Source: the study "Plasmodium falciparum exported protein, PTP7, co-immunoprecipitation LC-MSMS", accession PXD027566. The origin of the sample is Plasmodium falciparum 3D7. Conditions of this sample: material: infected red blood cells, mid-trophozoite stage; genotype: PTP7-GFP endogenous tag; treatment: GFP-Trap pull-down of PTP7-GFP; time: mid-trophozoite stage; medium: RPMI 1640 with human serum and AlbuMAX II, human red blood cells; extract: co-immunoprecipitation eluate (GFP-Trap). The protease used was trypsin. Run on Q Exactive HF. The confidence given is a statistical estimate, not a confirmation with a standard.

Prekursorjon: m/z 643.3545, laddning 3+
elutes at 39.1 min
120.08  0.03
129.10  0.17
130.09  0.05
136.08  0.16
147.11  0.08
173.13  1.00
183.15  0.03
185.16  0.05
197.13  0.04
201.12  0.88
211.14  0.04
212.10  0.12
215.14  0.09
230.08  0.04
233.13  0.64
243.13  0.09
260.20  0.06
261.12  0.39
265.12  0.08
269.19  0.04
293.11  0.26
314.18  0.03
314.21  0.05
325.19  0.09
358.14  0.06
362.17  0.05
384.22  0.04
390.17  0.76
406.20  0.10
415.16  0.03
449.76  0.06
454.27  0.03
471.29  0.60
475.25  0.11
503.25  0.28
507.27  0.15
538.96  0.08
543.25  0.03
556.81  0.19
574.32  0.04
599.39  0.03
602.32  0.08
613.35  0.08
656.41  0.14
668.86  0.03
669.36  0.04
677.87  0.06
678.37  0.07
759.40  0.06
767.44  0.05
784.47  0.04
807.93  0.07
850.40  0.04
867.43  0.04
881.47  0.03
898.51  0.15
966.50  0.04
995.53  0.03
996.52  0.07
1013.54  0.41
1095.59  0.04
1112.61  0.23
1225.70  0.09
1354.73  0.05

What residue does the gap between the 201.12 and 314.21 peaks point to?
The gap is 113.09, which matches leucine or isoleucine (L/I), residue mass 113.08.

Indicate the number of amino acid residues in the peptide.
17 residues long.

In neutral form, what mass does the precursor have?
1927.042 Da, which is the difference m/z − 1.00728 multiplied by 3.

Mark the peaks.
147.11 y1, 260.20 y2, 471.29 y4, 599.39 y5, 656.41 y6, 784.47 y7, 898.51 y8, 449.76 y8++, 1013.54 y9, 507.27 y9++, 1112.61 y10, 556.81 y10++, 1225.70 y11, 613.35 y11++, 1354.73 y12, 677.87 y12++, 759.40 y13++, 807.93 y14++, 201.12 b2, 314.21 b3, 574.32 b5, 129.10 y1-H2O, 130.09 y1-NH3, 454.27 y4-NH3, 767.44 y7-NH3, 384.22 y7-NH3++, 996.52 y9-NH3, 668.86 y12-H2O++, 173.13 a2, 183.15 internal LP-CO, 211.14 internal LP, 212.10 internal PN, 215.14 internal EI-CO, 230.08 internal N(deam)N, 233.13 internal PY-CO, 243.13 internal EI, 261.12 internal PY, 265.12 internal YE-CO, 293.11 internal YE, 325.19 internal PNI, 358.14 internal N(deam)NQ, 390.17 internal PYE, 406.20 internal YEI, 415.16 internal N(deam)NQG, 503.25 internal LPYE, 602.32 internal PYEIV, 136.08 imm Y, 669.36 y12-H2O++ isotope, 678.37 y12++ isotope

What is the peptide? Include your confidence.
SLLPYEIVN(deam)NQGKPNIK (confident)

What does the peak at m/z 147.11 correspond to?
m/z 147.11 is due to y1, that is, the last residue (K), charge 1+.

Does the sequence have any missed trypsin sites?
The peptide contains none.

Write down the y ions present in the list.
y1, y2, y4, y5, y6, y7, y8, y9, y10, y11, y12, y13 and y14.

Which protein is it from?
Endoplasmic reticulum chaperone BIP (PF3D7_0917900, Q8I2X4), residues 112 to 128.